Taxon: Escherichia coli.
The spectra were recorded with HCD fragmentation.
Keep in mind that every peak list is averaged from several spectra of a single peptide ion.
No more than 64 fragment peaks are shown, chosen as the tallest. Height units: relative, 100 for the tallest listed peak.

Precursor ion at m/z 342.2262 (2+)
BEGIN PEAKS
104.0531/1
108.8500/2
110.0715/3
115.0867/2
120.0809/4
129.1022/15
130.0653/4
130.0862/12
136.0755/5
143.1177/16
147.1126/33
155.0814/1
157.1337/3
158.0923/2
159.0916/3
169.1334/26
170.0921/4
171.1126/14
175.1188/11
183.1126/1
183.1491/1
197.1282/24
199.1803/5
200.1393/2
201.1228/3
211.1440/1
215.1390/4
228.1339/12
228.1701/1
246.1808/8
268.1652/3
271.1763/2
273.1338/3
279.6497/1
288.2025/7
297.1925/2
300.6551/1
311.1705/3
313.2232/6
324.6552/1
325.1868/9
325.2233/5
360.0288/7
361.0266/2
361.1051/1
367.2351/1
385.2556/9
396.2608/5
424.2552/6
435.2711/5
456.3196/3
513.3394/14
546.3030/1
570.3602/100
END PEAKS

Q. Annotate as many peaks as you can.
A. 129.1022 y1-H2O, 130.0862 y1-NH3, 143.1177 a2, 147.1126 y1, 169.1334 PV-CO internal, 171.1126 b2, 183.1491 IP-CO internal, 197.1282 PV internal, 200.1393 a3, 211.1440 IP internal, 228.1339 b3, 228.1701 y2-H2O, 246.1808 y2, 268.1652 GIP internal, 325.1868 GGIP internal, 325.2233 y3-H2O, 367.2351 GIPV internal, 456.3196 y4, 513.3394 y5, 570.3602 y6

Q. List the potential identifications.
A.
1. LGGIPVK 98%

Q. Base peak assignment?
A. The peak at m/z 570.3602 comes from y6, that is, the last 6 residues (GGIPVK), charge 1+.

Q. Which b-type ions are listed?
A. b2 and b3.

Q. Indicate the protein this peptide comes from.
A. Putative xanthine dehydrogenase molybdenum-binding subunit XdhA (xdhA, Q46799), residues 256 to 262.

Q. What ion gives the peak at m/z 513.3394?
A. Assignment for m/z 513.3394: y5, i.e. the last 5 residues (GIPVK), charge 1+.